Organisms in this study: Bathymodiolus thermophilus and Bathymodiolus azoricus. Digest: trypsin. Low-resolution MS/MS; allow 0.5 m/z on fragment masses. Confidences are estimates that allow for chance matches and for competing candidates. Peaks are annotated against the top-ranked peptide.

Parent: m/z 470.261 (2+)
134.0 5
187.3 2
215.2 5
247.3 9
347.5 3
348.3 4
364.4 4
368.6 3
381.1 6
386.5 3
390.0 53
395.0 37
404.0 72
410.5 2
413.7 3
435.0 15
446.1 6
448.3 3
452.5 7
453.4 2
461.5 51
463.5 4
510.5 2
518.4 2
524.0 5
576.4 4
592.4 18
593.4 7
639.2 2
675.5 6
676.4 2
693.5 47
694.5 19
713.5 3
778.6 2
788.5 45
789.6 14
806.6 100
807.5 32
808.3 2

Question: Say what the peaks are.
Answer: 247.3 is y(2) +LD | 348.3 is y(3) +T | 576.4 is y(5) +VE | 713.5 is y(6) +H | 364.4 is b(3) +IIH | 463.5 is b(4) +V | 592.4 is b(5) +E | 693.5 is b(6) +T | 806.6 is b(7) +L | 404.0 is b(7)^2 | 675.5 is b(6)-H2O | 788.5 is b(7)-H2O | 778.6 is a(7) | 461.5 is p-H2O^2 | 593.4 is b(5)+i | 676.4 is b(6)-H2O+i | 694.5 is b(6)+i | 789.6 is b(7)-H2O+i | 807.5 is b(7)+i

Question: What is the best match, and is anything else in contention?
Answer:
#1 IIHVETLD - very high